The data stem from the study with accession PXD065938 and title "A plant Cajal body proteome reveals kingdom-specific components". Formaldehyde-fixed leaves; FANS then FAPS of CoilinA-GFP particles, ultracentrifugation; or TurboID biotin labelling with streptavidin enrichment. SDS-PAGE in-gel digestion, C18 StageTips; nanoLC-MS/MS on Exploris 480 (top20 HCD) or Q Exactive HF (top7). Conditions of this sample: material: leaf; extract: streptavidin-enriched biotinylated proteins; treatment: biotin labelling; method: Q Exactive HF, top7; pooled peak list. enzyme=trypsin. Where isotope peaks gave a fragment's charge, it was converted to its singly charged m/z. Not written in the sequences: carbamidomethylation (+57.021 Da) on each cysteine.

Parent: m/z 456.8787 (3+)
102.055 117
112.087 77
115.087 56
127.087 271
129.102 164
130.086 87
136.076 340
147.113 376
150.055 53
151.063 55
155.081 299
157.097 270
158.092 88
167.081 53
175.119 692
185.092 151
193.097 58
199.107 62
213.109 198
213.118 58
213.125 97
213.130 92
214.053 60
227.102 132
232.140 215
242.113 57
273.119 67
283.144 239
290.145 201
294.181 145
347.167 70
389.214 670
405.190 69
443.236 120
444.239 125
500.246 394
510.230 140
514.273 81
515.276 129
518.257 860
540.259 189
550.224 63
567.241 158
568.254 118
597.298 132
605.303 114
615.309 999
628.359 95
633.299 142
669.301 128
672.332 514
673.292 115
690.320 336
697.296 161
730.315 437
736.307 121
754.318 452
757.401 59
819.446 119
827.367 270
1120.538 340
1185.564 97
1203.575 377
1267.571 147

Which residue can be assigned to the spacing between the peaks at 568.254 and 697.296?
Between the peaks lies a gap of 129.042, matching glutamate (E), for which the residue mass is 129.043.

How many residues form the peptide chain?
Peptide length = 11 residues.

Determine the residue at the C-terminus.
Arginine, i.e. R.

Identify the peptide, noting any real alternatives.
TM(+15.99)RYEGPEVDR
Reliability: secure

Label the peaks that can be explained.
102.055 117 imm. E
112.087 77 imm. R-NH3
115.087 56 ?
127.087 271 internal GP-CO
129.102 164 ?
130.086 87 ?
136.076 340 imm. Y
147.113 376 ?
150.055 53 ?
151.063 55 ?
155.081 299 internal GP
157.097 270 ?
158.092 88 y1-NH3
167.081 53 ?
175.119 692 y1
185.092 151 b2-CH4SO
193.097 58 ?
199.107 62 internal PE-CO
213.109 198 ?
213.118 58 ?
213.125 97 ?
213.130 92 ?
214.053 60 ?
227.102 132 internal PE
232.140 215 ?
242.113 57 ?
273.119 67 y2-NH3
283.144 239 ?
290.145 201 y2
294.181 145 ?
347.167 70 ?
389.214 670 y3
405.190 69 b3
443.236 120 ?
444.239 125 ?
500.246 394 y4-H2O
510.230 140 ?
514.273 81 ?
515.276 129 ?
518.257 860 y4
540.259 189 a4
550.224 63 ?
567.241 158 ?
568.254 118 b4
597.298 132 y5-H2O
605.303 114 ?
615.309 999 y5
628.359 95 ?
633.299 142 b5-CH4SO
669.301 128 a5
672.332 514 y6
673.292 115 ?
690.320 336 b6-CH4SO
697.296 161 b5
730.315 437 ?
736.307 121 b6-H2O
754.318 452 b6
757.401 59 ?
819.446 119 ?
827.367 270 ?
1120.538 340 y9
1185.564 97 ?
1203.575 377 y10-CH4SO
1267.571 147 y10

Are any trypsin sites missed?
1, after R3.

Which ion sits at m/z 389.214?
The peak at m/z 389.214 is the ion y3, which here means the last 3 residues (VDR), charge 1+.

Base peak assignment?
Assignment for m/z 615.309: y5, i.e. the last 5 residues (PEVDR), charge 1+.